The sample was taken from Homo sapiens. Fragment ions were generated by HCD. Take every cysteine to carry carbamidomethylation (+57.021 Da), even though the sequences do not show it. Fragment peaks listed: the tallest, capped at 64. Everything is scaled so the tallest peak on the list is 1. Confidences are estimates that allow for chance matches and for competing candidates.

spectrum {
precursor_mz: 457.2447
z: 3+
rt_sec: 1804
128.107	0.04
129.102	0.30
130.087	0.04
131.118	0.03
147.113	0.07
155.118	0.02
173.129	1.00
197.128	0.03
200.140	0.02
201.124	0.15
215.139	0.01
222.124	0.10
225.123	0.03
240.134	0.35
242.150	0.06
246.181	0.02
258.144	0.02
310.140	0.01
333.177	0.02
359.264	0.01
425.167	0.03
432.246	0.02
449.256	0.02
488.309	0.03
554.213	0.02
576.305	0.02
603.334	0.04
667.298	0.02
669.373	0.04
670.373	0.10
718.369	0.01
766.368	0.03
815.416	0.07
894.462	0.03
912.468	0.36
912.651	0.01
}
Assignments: y1 +K 147.113, y2 +V 246.181, y3 +L 359.264, y4 +E 488.309, y5 +D 603.334, y6 +D 718.369, y7 +P 815.416, y8 +P 912.468, b2 +SL 201.124, y1-H2O 129.102, y1-NH3 130.087, y8-H2O 894.462, y10-H2O^2 576.305, a2 173.129, int. EK-H2O 240.134, int. EK 258.144, int. PPD 310.140, int. PPDD 425.167, int. PPDDE 554.213, int. PPDDEL 667.298
Matches:
* SLEKPPDDELVK - 99%
Modified residues: none; Elemental formula: C60H100N14O22; Precursor error: -1.0 ppm; Explained intensity: 82%; Source protein: Protocadherin alpha-4 (PCDHA4, Q9UN74); Organism: Homo sapiens; Measured neutral mass: 1368.712 Da; Stretches of unproven order: S1-L2, E3-K4